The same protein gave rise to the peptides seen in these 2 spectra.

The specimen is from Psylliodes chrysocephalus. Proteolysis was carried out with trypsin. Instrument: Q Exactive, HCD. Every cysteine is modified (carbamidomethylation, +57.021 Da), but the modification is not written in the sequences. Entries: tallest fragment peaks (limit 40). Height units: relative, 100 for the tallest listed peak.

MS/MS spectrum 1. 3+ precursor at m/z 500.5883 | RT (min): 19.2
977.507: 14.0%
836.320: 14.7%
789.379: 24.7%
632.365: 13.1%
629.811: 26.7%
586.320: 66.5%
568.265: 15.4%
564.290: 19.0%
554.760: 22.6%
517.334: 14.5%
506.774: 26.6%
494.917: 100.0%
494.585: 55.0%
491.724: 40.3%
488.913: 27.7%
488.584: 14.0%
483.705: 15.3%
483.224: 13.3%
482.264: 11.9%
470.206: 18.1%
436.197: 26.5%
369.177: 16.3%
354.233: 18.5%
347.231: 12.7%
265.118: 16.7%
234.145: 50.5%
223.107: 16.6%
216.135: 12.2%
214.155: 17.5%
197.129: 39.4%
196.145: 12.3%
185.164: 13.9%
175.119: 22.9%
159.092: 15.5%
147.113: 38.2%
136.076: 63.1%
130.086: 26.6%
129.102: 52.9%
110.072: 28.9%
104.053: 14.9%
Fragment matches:
y1 147.113
y2 234.145
y3 347.231
y5 517.334
y6 632.365
y9^2 506.774
y10^2 564.290
y11^2 629.811
y1-18 129.102
y1-17 130.086
y2-18 216.135
b4-18 470.206
b8-17^2 483.705
b10-18^2 568.265
a2 214.155
prec-18^3 494.585
prec-17^3 494.917
immonium M 104.053
immonium H 110.072
First choice: QLMDHDKDGIISK, very high

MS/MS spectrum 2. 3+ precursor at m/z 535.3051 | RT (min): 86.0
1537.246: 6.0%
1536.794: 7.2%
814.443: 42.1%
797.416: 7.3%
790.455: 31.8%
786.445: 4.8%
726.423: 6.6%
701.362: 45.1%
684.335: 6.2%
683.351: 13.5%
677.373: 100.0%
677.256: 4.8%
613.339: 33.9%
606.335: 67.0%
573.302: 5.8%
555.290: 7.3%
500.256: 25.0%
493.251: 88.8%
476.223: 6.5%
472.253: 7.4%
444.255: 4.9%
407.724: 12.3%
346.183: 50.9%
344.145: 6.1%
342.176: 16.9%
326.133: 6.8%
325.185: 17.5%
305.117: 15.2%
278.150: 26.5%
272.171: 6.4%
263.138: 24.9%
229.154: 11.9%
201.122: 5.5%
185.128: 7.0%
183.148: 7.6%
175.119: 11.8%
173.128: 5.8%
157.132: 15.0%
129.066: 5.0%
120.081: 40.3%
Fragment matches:
y1 175.119
y3 346.183
y4 493.251
y5 606.335
y6 677.373
y7 790.455
b3 325.185
b4 472.253
b5 573.302
b6 701.362
b7 814.443
y4-17 476.223
b5-18 555.290
b6-18 683.351
b6-17 684.335
b7-17 797.416
a2 183.148
a7 786.445
LA-28 internal 157.132
LA internal 185.128
immonium F 120.081
First choice: PINFTQLLALFGNR, very high

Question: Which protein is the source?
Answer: EF-hand domain-containing protein (PSYICH_LOCUS14767, A0A9P0D530).

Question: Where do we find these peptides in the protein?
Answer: QLMDHDKDGIISK (62-74), PINFTQLLALFGNR (103-116).

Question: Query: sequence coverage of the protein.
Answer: 27/198 residues (14%).